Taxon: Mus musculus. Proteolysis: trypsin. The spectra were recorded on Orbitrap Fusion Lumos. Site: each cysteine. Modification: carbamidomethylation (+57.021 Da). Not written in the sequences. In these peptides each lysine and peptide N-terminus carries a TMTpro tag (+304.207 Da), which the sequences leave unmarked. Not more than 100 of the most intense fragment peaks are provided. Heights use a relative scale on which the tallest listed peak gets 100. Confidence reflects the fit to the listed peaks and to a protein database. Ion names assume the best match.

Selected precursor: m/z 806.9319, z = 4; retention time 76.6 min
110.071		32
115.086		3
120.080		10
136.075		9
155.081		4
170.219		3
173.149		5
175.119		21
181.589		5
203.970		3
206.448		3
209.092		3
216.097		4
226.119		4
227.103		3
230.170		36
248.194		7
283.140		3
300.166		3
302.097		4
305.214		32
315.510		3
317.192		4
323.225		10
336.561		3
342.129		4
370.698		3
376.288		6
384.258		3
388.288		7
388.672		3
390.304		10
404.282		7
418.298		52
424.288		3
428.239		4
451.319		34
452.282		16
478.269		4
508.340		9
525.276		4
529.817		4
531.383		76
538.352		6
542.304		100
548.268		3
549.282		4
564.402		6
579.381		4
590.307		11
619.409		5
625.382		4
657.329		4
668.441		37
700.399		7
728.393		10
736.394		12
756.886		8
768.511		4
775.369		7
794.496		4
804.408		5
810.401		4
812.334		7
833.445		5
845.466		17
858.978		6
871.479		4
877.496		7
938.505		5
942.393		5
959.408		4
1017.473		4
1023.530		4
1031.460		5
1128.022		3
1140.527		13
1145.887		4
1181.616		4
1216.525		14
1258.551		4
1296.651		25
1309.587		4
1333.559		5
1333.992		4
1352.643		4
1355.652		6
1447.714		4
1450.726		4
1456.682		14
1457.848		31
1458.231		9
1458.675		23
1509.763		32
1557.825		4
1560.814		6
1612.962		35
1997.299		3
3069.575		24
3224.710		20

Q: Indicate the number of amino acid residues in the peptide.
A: The peptide is 20 residues long.

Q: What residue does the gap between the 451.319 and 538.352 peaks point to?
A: The gap is 87.033, which matches serine (S), residue mass 87.032.

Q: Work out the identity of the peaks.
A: 451.32 (y(1)) | 538.35 (y(2)) | 625.38 (y(3)) | 845.47 (y(5)) | 452.28 (b(1)) | 728.39 (b(3)) | 478.27 (b(5)^2+) | 1181.62 (b(7)) | 1296.65 (b(8)) | 1509.76 (b(10)) | 938.51 (b(5)-17) | 424.29 (a(1)) | 700.40 (a(3)) | 3224.71 (parent) | 120.08 (imm(F)) | 136.08 (imm(Y)) | 305.21 (whole tag)

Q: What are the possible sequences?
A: FFEARPEDVNPPKEDYGSSK
Chance of being right: 99%

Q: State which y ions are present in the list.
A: y1, y2, y3 and y5.

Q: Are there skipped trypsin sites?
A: It contains 1, located after K13.

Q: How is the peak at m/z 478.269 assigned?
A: m/z 478.269 = b(5)^2+; the first 5 residues (FFEAR), charge 2+.